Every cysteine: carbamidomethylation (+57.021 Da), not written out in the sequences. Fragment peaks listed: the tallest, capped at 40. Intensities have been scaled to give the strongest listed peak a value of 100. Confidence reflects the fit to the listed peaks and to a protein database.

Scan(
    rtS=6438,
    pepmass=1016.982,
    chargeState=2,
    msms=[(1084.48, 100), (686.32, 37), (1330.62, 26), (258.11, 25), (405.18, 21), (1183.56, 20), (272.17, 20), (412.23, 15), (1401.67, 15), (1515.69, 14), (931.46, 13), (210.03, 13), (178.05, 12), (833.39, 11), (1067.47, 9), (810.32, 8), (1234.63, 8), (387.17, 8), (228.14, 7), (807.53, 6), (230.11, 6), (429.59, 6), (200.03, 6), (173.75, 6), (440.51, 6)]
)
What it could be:
1) QEFLNAFVPVCSNDHQK, 99%
Modified residues: only the fixed ones; Intensity explained: 78%; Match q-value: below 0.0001; Source protein: Uncharacterized protein (LtaPh_1612200, A0A640KCQ4); Residues: 1409-1425; Precursor neutral mass: 2031.949 Da; Order not fixed by the main ion series: Q1-E2, P9-D14, H15-K17
Peak labels: [(228.14, "int(LN)"), (230.11, "a2"), (258.11, "b2"), (387.17, "b3-H2O"), (405.18, "b3"), (412.23, "y3"), (686.32, "b6-NH3"), (833.39, "b7-NH3"), (931.46, "b8-H2O"), (1067.47, "y9-NH3"), (1084.48, "y9"), (1183.56, "y10"), (1330.62, "y11"), (1401.67, "y12"), (1515.69, "y13")]

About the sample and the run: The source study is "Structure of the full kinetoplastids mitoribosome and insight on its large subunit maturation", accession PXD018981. Species listed for the study: Leishmania tarentolae and Trypanosoma cruzi cruzi. Proteins precipitated in cold ammonium acetate/methanol, digested with trypsin, analysed by nanoLC-MS/MS on a Q Exactive Plus with EASY-nanoLC 1000, label-free. Cleavage enzyme: trypsin. Fragmentation | HCD.